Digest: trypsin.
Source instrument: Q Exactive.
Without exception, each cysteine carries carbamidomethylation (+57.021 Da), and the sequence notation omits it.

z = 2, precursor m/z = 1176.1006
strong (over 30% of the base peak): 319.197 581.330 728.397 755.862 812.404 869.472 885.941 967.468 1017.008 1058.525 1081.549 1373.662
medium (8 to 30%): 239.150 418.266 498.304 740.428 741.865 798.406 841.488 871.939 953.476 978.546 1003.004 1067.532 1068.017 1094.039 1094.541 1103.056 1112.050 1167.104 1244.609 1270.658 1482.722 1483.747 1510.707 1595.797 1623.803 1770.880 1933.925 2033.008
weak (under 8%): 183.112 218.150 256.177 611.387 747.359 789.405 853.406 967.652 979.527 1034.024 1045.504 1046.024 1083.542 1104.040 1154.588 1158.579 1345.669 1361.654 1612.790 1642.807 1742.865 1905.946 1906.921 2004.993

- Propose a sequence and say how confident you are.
  VRLELEEPDYEHIFYVTAK
Confidence: 99%

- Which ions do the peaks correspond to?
  b12(2+) 755.862 | b14(2+) 885.941 | b15(2+) 967.468 | b13(2+) 812.404 | b9 1081.549 | b11 1373.662 | b7 869.472 | y6 728.397 | y3 319.197 | b17-18(2+) 1058.525 | b16(2+) 1017.008 | y5 581.330 | y4 418.266 | b13 1623.803 | y12 1482.722 | b12 1510.707 | b18-17(2+) 1094.541 | y12(2+) 741.865 | b6 740.428 | parent-18(2+) 1167.104 | y10 1270.658 | y7 841.488 | b14 1770.880 | b17(2+) 1067.532 | a13 1595.797 | b4 498.304 | y8 978.546 | b18-18(2+) 1094.039 | b2-17 239.150 | b15 1933.925 | b18(2+) 1103.056 | b16 2033.008 | b10 1244.609 | y2 218.150 | a11 1345.669 | b2 256.177 | a15 1905.946 | a14 1742.865 | b5 611.387 | b12-17(2+) 747.359

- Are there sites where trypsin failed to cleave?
  missed=1; after R2.